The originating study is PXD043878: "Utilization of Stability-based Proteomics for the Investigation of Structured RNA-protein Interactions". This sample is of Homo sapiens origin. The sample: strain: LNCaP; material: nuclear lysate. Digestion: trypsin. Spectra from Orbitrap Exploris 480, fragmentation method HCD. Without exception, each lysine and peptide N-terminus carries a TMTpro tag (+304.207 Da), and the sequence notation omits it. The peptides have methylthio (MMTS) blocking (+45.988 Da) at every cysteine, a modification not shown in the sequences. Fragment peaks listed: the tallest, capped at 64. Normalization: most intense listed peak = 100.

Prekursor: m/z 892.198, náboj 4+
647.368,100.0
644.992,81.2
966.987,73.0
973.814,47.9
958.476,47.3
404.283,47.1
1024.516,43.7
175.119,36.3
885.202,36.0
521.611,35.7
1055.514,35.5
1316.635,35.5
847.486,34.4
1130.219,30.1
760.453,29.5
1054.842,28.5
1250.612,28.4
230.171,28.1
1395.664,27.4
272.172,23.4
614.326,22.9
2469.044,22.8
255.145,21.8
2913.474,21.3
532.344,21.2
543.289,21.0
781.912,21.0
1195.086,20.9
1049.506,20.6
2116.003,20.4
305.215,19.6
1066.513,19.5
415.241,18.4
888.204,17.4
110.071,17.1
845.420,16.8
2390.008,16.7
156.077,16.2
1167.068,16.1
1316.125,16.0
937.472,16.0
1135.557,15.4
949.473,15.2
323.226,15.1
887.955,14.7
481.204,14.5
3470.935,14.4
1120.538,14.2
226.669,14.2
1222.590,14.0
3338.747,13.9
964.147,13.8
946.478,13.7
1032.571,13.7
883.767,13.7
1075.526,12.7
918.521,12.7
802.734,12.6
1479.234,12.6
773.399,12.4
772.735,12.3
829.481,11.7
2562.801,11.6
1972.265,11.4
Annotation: [(175.12, "y1"), (272.17, "y2"), (543.29, "y5"), (614.33, "y6"), (1024.52, "y11"), (1250.61, "y13"), (781.91, "y15²⁺"), (521.61, "y15³⁺"), (966.99, "y19²⁺"), (644.99, "y19³⁺"), (802.73, "y24³⁺"), (845.42, "y25³⁺"), (973.81, "y30³⁺"), (1054.84, "y32³⁺"), (404.28, "b1"), (532.34, "b2"), (647.37, "b3"), (760.45, "b4"), (847.49, "b5"), (918.52, "b6"), (1032.57, "b8"), (772.74, "b20³⁺"), (255.15, "y2-NH3"), (1135.56, "y12-H2O"), (773.40, "y15-NH3²⁺"), (958.48, "y19-NH3²⁺"), (1066.51, "y21-NH3²⁺"), (1195.09, "y24-NH3²⁺"), (1316.13, "y27-NH3²⁺"), (829.48, "b5-H2O"), (887.96, "p-NH3⁴⁺"), (305.22, "intact tag"), (888.20, "p-NH3⁴⁺ 13C"), (1316.64, "y27-NH3²⁺ 13C")]
ID: VQDLSAGGQGSLTDSGPERRPEGPGAQAPSSPR
Conf.: very strong, 99%
PTMs: only the fixed ones
Theoretical neutral mass: 3564.7842 Da
Bonds covered: 16 of 32
Taxon: Homo sapiens
Observed mass: 3564.763 Da